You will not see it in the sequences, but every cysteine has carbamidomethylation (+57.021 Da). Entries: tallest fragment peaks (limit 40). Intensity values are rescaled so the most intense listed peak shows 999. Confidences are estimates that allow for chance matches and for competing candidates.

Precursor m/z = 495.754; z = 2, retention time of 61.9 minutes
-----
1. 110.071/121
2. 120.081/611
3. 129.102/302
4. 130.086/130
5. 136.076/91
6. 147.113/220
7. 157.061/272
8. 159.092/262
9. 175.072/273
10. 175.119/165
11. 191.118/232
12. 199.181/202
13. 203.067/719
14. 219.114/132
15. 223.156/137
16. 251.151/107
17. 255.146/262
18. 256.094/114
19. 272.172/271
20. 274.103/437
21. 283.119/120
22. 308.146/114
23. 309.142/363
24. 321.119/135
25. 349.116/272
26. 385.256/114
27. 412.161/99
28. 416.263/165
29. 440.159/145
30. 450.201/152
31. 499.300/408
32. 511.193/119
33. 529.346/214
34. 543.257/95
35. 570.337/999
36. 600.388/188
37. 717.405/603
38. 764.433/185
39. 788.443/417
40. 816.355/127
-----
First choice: SDAFANLPR (0.99)
Modifications: none
Calculated monoisotopic mass: 989.4930 Da
Explained intensity: 57%
Species: Bombyx mori
Precursor neutral mass: 989.493 Da
Peaks accounted for:
  120.081 imm(F)
  175.072 a2
  175.119 y1
  191.118 int AF-CO
  203.067 b2
  219.114 int AF
  255.146 y2-NH3
  256.094 b3-H2O
  272.172 y2
  274.103 b3
  385.256 y3
  499.300 y4
  570.337 y5
  717.405 y6
  788.443 y7
Probable second peptide in the scan: HIYEASDAALQLR, charge 3, m/z 496.26; its peaks: b2 251.151, y3 416.263, y4 529.346, b4 543.257, y5 600.388, b7 816.355

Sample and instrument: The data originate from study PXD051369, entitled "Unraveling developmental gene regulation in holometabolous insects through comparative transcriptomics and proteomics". In terms of species, the sample is from Bombyx mori. enzyme=trypsin. Spectra from Orbitrap Exploris 480, fragmentation method HCD.